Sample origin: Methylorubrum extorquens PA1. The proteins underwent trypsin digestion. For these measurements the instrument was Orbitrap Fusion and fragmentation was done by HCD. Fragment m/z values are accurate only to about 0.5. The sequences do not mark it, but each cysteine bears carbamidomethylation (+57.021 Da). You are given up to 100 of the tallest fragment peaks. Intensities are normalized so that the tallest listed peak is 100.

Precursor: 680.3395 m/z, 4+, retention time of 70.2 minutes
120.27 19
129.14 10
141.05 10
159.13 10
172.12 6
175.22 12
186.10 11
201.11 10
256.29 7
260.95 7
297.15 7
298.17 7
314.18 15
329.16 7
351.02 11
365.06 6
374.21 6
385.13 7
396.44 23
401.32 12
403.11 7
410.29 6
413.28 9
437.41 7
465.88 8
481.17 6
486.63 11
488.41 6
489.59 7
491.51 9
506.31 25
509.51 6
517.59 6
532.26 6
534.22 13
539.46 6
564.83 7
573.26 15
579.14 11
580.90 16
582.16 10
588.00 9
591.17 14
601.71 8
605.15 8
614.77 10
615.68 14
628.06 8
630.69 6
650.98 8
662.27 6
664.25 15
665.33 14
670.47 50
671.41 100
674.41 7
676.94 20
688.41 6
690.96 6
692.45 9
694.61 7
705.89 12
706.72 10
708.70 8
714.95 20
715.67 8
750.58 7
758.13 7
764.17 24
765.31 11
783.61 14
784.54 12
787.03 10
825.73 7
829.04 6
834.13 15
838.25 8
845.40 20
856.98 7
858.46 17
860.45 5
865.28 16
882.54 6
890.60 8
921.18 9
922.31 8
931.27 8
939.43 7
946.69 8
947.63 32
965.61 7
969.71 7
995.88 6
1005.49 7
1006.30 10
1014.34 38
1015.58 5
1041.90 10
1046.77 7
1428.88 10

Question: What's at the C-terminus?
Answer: That is arginine (R).

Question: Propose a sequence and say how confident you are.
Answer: GEPSAHLPPSAFVTFLQNHDQVGNR, high

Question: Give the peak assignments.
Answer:
y6-NH3: 671.41
y18-H2O+++ or y6-H2O: 670.47
y18++: 1014.34
b18++: 947.63
y12++: 714.95
imm(F): 120.27
a9: 858.46
y11++ or a7: 664.25
y5: 573.26
y21+++: 783.61
y9++: 534.22
y1: 175.22
y12-H2O++: 705.89
b6: 579.14
y12: 1428.88
a2: 159.13
b7: 692.45
y7++: 413.28
y14++: 838.25
b17++: 890.60
y17++: 965.61
b7-H2O: 674.41
y8: 939.43
y3-NH3: 329.16
y6: 688.41